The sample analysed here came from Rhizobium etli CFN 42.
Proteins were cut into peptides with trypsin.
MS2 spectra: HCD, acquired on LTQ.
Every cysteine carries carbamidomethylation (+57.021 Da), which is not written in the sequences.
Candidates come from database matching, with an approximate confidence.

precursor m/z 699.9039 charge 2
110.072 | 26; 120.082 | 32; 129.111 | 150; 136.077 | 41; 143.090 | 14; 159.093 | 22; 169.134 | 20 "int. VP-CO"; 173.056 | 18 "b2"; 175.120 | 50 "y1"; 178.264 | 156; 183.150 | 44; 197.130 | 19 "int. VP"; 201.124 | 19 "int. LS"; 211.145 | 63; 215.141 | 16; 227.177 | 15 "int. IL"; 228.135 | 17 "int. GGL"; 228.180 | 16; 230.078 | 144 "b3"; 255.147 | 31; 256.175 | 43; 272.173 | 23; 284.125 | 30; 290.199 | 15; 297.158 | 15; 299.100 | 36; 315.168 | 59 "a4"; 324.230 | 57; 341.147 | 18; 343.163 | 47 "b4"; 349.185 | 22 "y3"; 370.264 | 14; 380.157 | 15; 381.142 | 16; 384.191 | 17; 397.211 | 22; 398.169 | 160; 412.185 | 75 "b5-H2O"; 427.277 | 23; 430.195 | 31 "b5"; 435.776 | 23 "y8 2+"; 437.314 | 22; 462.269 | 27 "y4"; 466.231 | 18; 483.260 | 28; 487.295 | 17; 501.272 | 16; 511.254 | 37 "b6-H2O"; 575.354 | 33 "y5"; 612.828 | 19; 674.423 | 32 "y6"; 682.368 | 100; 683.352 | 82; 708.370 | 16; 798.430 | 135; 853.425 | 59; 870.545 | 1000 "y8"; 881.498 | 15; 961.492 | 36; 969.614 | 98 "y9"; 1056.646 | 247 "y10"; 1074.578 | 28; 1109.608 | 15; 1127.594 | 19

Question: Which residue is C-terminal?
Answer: R = arginine.

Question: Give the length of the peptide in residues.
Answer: The peptide is 14 residues long.

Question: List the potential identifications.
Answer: DGGLSVPVVILSSR
Assignment confidence: 99%

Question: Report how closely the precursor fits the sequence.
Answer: Using the theoretical m/z of 699.9012, one obtains an error of +3.9 ppm.

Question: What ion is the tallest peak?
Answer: The signal at m/z 870.545 corresponds to y8, namely the last 8 residues (PVVILSSR), charge 1+.

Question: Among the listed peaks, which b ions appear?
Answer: b2, b3, b4 and b5.

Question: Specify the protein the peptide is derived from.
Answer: Two-component response regulator protein (Probably regulates osmosensitive potassium channel) (kdpE, Q2K0Q1), residues 73 to 86.